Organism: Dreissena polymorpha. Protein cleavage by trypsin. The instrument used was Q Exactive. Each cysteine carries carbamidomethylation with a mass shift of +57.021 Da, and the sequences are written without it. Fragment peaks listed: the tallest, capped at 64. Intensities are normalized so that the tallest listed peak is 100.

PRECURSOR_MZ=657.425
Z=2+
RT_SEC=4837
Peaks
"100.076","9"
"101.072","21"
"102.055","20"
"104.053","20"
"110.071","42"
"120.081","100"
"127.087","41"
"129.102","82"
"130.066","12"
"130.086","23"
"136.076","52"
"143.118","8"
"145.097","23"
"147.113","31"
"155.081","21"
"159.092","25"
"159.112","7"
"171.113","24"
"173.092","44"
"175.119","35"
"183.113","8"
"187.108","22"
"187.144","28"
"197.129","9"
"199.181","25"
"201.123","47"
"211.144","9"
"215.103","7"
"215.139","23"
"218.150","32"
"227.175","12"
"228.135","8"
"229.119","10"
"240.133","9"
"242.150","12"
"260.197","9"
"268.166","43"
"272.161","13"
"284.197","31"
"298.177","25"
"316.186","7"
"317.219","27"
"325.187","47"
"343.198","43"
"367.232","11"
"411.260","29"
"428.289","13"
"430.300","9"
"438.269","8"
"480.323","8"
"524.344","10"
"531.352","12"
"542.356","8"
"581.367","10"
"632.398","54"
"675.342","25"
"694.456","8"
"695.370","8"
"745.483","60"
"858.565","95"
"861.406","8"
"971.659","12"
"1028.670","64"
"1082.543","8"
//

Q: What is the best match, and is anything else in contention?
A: ATIGILITTIVAK
Assignment confidence: 99%

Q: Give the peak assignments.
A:
147.113: y1
218.150: y2
317.219: y3
430.300: y4
531.352: y5
632.398: y6
745.483: y7
858.565: y8
971.659: y9
1028.670: y10
173.092: b2
343.198: b4
129.102: y1-H2O
130.086: y1-NH3
201.123: y2-NH3
155.081: b2-H2O
268.166: b3-H2O
325.187: b4-H2O
438.269: b5-H2O
145.097: a2
143.118: int(IG-CO)
171.113: int(IG)
187.144: int(TI-CO)
197.129: int(TI-H2O)
199.181: int(IL-CO)
215.139: int(TI)
227.175: int(IL)
272.161: int(TIG)
284.197: int(IGI)
298.177: int(ITT-H2O)
316.186: int(ITT)

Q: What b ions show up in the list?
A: b2 and b4.

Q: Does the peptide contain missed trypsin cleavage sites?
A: It has none.

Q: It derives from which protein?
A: Importin N-terminal domain-containing protein (DPMN_081712, A0A9D3Y6T4), residues 106 to 118; it is shared, with other genes numbering 1.

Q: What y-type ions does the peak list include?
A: y1, y2, y3, y4, y5, y6, y7, y8, y9 and y10.